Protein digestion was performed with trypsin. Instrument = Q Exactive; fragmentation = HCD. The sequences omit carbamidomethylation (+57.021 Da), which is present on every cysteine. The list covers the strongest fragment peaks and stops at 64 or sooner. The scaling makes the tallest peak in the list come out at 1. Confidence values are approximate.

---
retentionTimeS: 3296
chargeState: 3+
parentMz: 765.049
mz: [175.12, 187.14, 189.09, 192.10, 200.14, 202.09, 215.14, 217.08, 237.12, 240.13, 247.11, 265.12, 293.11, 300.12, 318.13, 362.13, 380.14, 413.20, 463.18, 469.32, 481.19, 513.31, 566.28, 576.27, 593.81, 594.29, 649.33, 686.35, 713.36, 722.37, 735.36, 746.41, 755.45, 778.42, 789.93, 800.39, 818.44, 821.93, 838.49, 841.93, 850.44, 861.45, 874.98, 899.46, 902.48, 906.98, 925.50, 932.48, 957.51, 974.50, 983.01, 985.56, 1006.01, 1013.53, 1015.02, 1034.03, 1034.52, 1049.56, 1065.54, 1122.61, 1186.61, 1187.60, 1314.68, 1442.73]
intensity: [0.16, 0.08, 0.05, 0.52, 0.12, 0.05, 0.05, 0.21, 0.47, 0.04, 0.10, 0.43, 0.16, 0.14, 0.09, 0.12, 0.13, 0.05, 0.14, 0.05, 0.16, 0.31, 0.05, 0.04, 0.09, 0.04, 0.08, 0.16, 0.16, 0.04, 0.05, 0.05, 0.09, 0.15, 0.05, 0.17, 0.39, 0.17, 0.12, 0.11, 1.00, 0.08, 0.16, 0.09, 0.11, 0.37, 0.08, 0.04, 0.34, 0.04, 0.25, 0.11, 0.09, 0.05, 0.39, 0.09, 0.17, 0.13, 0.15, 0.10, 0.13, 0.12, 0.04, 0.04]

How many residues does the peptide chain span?
The peptide is 18 residues long.

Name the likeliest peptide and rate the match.
YTDTLGSIQQHFM[Oxidation]K[GG]PLQR (99%)

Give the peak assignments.
175.12 -> y1+ +R; 513.31 -> y4+ +PLQ; 755.45 -> y5+ +K[GG]; 902.48 -> y6+ +M[Oxidation]; 1049.56 -> y7+ +F; 1186.61 -> y8+ +H; 593.81 -> y8++; 1314.68 -> y9+ +Q; 1442.73 -> y10+ +Q; 778.42 -> y11++ +I; 821.93 -> y12++ +S; 850.44 -> y13++ +G; 906.98 -> y14++ +L; 957.51 -> y15++ +T; 1015.02 -> y16++ +D; 1065.54 -> y17++ +T; 265.12 -> b2+ +YT; 380.14 -> b3+ +D; 481.19 -> b4+ +T; 838.49 -> y6-CH4SO+; 985.56 -> y7-CH4SO+; 1122.61 -> y8-CH4SO+; 713.36 -> y10-NH3++; 746.41 -> y11-CH4SO++; 789.93 -> y12-CH4SO++; 818.44 -> y13-CH4SO++; 841.93 -> y13-NH3++; 874.98 -> y14-CH4SO++; 925.50 -> y15-CH4SO++; 983.01 -> y16-CH4SO++; 1006.01 -> y16-H2O++; 247.11 -> b2-H2O+; 362.13 -> b3-H2O+; 463.18 -> b4-H2O+; 576.27 -> b5-H2O+; 237.12 -> a2+; 187.14 -> internal-TL-CO; 189.09 -> internal-TD-CO; 215.14 -> internal-TL; 217.08 -> internal-TD; 300.12 -> internal-TDT-H2O; 318.13 -> internal-TDT